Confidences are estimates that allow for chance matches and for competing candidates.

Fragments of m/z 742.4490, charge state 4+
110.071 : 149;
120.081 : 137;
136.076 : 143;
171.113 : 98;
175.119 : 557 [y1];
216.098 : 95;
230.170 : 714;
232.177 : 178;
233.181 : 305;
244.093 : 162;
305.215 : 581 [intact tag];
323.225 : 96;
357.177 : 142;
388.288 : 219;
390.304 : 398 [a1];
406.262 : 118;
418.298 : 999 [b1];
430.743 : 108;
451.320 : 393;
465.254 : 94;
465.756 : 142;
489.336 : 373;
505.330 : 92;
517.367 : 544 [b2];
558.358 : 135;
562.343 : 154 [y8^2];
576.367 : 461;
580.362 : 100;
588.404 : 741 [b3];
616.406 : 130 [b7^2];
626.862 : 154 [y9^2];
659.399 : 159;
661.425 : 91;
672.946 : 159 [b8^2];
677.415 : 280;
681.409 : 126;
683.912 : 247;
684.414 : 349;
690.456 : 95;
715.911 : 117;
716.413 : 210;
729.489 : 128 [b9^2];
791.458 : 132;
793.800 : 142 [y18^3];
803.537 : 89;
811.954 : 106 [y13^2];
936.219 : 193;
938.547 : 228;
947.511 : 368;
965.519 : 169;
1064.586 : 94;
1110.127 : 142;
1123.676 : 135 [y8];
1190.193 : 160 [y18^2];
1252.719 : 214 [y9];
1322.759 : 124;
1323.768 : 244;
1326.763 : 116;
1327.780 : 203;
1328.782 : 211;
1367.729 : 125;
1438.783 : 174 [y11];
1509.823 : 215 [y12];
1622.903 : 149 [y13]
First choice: (tmtpro)-IVAPGK(tmtpro)GILAADESTGSIAK(tmtpro)R (high, 99%)
Modifications: a TMTpro tag on the N-terminus, a TMTpro tag on K6 and a TMTpro tag on K20
Elemental formula: C113[13C]21H231N29[15N]6O38
Mass error: -2.6 ppm
Bonds covered: 10 of 20
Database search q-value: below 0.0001
Protein's organism: Homo sapiens
Stretches of unproven order: P4-G7, A11-D12, S14-K20

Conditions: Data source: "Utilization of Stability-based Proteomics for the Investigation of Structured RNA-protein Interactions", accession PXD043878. The sample comes from Homo sapiens. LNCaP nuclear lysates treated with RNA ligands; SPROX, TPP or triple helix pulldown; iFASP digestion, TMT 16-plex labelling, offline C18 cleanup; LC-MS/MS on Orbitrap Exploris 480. Conditions of this sample: strain: LNCaP; material: nuclear lysate. The protease used was trypsin. Fragmentation was carried out by HCD, with Orbitrap Exploris 480 as the instrument.